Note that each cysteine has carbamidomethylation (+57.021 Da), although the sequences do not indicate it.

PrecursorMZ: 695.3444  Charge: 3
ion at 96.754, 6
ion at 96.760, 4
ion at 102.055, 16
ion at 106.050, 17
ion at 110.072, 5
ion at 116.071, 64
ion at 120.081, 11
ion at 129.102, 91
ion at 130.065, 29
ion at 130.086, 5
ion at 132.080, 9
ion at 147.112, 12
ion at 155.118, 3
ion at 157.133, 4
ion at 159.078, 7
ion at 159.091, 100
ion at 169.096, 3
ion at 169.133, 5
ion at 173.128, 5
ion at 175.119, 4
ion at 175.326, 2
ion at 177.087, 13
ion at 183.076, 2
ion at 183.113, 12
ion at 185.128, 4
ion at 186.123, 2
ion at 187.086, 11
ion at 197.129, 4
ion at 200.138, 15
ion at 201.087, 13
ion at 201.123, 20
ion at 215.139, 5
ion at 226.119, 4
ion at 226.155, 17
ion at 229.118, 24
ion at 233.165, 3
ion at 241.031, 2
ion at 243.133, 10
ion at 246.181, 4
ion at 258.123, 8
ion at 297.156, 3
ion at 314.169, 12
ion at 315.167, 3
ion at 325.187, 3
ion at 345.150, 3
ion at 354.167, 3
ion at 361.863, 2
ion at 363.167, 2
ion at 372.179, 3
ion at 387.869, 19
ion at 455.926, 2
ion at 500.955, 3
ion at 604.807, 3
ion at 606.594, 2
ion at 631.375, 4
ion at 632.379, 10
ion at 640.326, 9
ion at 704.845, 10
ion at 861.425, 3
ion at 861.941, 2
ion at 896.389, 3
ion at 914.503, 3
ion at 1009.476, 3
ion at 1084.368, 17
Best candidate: AKPKPEADEELAELEAWAS
Posterior probability: 90%
Formula: C92H142N22O33
Matched intensity: 32%
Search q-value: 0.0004
Source protein: Charged multivesicular body protein 4b (TRIADDRAFT_37535, B3RV79)
Residues: 195-213
Precursor neutral mass: 2083.011 Da
Assignments:
102.055  Imm-E
106.050  y1
159.078  y2-H2O
159.091  Imm-W
177.087  y2
183.113  b2-NH3
200.138  b2
314.169  internal ELA
345.150  y3-H2O
363.167  y3
604.807  b11^2
640.326  b12^2
704.845  b13^2
861.425  b16^2

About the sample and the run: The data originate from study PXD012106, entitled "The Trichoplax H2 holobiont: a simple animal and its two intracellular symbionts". Organism: Trichoplax sp. H2. The sample: material: whole animals. Enzyme used for proteolysis: trypsin. Acquired on Q Exactive with HCD.